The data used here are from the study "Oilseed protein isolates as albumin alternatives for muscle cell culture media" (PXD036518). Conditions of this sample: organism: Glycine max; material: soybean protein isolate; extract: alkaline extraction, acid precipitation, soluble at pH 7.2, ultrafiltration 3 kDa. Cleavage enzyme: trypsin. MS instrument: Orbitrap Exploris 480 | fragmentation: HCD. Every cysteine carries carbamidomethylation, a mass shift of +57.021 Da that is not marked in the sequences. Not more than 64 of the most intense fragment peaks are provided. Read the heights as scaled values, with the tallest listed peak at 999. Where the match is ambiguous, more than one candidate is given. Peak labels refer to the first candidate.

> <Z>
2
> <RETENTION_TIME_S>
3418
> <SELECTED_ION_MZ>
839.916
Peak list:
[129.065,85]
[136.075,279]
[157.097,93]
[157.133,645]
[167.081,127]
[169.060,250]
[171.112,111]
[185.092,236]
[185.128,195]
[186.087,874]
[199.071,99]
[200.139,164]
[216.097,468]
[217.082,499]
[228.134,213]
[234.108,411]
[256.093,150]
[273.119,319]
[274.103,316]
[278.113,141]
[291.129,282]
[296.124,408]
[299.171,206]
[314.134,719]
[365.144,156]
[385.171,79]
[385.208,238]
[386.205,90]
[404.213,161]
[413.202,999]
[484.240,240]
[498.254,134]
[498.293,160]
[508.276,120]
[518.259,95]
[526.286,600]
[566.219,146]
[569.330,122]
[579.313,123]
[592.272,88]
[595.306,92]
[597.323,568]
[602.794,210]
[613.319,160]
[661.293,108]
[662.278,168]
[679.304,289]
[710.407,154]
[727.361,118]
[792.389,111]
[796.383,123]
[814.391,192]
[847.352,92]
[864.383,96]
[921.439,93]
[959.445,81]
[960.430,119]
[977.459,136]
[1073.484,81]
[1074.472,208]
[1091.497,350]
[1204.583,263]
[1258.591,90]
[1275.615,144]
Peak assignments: 234.11: y2 +QS | 291.13: y3 +G | 404.21: y4 +L | 518.26: y5 +N | 185.13: b2 +AI | 498.25: b5 +PSE | 597.32: b6 +V | 710.41: b7 +L | 1275.62: b12 | 216.10: y2-H2O | 217.08: y2-NH3 | 273.12: y3-H2O | 274.10: y3-NH3 | 386.21: y4-H2O | 864.38: y8-H2O | 579.31: b6-H2O | 1258.59: b12-NH3 | 157.13: a2 | 569.33: a6 | 296.12: internal-PSE-H2O | 299.17: internal-LGQ | 314.13: internal-PSE | 365.14: internal-NSY | 413.20: internal-PSEV | 526.29: internal-PSEVL | 613.32: internal-PSEVLS | 136.08: Y immonium
Sequences that fit:
1) AIPSEVLSNSYNLGQS (near certain, 99%)
PTMs: none | Molecular formula: C72H115N19O27 | Share of listed intensity explained: 57% | Backbone bonds with an ion: 8 of 15 | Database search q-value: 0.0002 | Order not fixed by the main ion series: A1-I2, P3-E5, S8-Y11, Q15-S16